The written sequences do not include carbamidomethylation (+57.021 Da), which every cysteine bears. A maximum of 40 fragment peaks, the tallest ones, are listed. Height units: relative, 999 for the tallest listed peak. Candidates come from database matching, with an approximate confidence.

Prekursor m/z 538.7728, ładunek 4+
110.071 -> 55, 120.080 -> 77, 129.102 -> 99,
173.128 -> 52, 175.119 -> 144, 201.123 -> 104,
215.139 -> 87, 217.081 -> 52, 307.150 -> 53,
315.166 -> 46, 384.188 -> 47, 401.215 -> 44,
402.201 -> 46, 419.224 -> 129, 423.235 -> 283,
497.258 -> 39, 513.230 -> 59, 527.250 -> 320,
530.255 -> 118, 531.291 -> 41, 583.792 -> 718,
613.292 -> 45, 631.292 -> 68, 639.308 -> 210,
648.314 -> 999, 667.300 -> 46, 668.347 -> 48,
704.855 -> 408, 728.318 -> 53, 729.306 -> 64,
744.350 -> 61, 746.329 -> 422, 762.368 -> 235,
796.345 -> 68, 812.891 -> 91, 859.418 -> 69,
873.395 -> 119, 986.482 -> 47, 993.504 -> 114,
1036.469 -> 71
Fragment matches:
imm(H): 110.071
a2: 173.128
y1: 175.119
b2: 201.123
y8++: 497.258
y4: 531.291
y5: 668.347
y8: 993.504
Plausible peptides:
1. VTGAICVNSKEPEVHLENR	90%
Cleavages seen: 5 of 18
Protein: Angiopoietin-related protein 2 (Angptl2, Q9R045)
Protein positions: 65-83
Stretches of unproven order: V1-T2, G3-E11, P12-V14, L16-N18
Probable second peptide in the scan: KGESQTDIEITREEDFTR [z=4] - b3 315.166, b4 402.201, y3 423.235, b5 530.255, y5 667.300, b7 746.329, y6 796.345, b8 859.418

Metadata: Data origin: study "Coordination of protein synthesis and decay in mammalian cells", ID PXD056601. Organism of origin: Mus musculus. Protease for the digest: trypsin. Instrument: Orbitrap Exploris 480; fragmentation: HCD.